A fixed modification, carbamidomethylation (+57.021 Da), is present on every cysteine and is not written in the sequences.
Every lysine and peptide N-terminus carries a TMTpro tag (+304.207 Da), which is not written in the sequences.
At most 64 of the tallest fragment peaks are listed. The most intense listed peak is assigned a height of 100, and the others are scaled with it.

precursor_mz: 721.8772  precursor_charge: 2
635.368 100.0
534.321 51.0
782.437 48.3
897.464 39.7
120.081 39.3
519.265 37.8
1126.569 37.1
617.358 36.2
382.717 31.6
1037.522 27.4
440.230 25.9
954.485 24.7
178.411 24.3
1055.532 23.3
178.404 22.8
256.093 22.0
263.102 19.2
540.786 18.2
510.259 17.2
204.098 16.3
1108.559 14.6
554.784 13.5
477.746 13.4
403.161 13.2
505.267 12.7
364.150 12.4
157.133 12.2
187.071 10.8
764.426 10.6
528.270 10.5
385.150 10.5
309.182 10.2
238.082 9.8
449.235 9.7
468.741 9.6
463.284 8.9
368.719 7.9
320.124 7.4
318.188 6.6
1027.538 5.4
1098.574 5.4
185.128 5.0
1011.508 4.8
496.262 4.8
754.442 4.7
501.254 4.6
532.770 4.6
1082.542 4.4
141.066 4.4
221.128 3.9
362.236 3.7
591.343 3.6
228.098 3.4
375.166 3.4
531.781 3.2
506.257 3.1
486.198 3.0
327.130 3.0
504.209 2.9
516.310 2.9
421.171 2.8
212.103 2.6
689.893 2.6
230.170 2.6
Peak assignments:
120.081  immonium F
157.133  int(AI-CO)
185.128  int(AI)
187.071  y2-NH3
204.098  y2
263.102  int(FD)
320.124  int(FDG)
362.236  b1
364.150  int(TFD)
421.171  int(TFDG)
463.284  b2
516.310  b3-H2O
534.321  b3
617.358  b4-H2O
635.368  b4
754.442  a5
764.426  b5-H2O
782.437  b5
897.464  b6
954.485  b7
1027.538  a8
1037.522  b8-H2O
1055.532  b8
1098.574  a9
1108.559  b9-H2O
1126.569  b9
Proposed sequence: GTATFDGTAIAN
Confidence in the match: firm, 99%
Molecular formula: C56[13C]7H100N14[15N]2O22
Calculated monoisotopic mass: 1441.7374 Da
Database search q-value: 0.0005
Protein's organism: Homo sapiens
Termini: one end was not made by the enzyme
Stretches of unproven order: A11-N12

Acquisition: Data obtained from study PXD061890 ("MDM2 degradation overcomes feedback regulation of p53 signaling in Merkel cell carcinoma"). This sample is of Homo sapiens origin. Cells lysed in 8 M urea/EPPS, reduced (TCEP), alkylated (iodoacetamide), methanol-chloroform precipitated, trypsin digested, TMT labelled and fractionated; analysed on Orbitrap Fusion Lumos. Digestion: trypsin. Instrument and fragmentation method: Orbitrap Fusion Lumos, HCD.